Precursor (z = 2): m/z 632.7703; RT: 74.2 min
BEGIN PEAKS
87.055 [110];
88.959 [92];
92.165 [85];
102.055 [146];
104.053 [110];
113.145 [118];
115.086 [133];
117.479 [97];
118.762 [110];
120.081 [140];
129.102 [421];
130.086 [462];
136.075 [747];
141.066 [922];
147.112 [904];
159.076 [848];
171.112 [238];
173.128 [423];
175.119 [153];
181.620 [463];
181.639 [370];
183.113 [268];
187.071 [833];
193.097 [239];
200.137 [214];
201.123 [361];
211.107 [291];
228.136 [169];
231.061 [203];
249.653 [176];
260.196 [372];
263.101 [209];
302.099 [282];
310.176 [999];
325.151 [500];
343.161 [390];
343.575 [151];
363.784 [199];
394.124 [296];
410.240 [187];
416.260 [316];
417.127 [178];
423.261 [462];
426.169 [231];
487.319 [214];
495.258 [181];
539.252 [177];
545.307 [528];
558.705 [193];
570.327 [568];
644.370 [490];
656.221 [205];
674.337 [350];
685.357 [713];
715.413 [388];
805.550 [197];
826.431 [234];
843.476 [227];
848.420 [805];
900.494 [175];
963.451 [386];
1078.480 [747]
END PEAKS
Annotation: y1 147.11, y2 310.18, y3 423.26, y4 570.33, y5 685.36, y6 848.42, y7 963.45, y8 1078.48, b2 187.07, b3 302.10, b4 417.13, y1-H2O 129.10, y1-NH3 130.09, a2 159.08, internal DD 231.06, internal DF 263.10, internal DDY 394.12, internal YDF 426.17, internal YDFL 539.25, Imm-F 120.08, Imm-Y 136.08
Rank 1: ADDDYDFLYK
Certainty: confident
Calculated monoisotopic mass: 1263.5295 Da
Intensity explained: 50%
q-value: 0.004
From protein: Ras-related protein RABA1g (RABA1G, Q9LK99)
Protein positions: 6-15
Species: Arabidopsis thaliana
Residues whose order the peaks leave open: A1-D2

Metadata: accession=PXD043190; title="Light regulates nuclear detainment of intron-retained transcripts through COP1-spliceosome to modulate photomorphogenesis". The analysed material came from Arabidopsis thaliana. Conditions of this sample: genotype: DCS1 overexpression (YFP tag); treatment: immunoprecipitation bait DCS1 (YFP tag). Digest: trypsin. Acquisition: HCD on Orbitrap Fusion.